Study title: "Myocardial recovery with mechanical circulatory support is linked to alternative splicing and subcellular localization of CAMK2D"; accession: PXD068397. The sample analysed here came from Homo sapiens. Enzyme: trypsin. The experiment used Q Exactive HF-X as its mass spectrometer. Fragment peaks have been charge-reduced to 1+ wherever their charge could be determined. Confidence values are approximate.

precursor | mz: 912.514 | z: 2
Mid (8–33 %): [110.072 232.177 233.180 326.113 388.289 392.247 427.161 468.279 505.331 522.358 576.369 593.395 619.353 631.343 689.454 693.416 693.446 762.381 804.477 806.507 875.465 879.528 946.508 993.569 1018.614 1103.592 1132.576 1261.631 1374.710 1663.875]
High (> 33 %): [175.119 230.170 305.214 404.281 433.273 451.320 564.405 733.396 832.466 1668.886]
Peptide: [TMTpro]-YYMLNIEAAK[TMTpro]
Probability correct: 99%
Calculated monoisotopic mass: 1823.0148 Da
Explained intensity: 28%
Cleavages seen: 7 of 9
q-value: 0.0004
Protein's organism: Homo sapiens
Neutral mass: 1823.013 Da
Order not shown by the fragments: N5-E7
Fragment ions:
451.320,y1
522.358,y2
593.395,y3
468.279,b1
631.343,b2
762.381,b3
875.465,b4
505.331,y2-NH3
576.369,y3-NH3
305.214,whole tag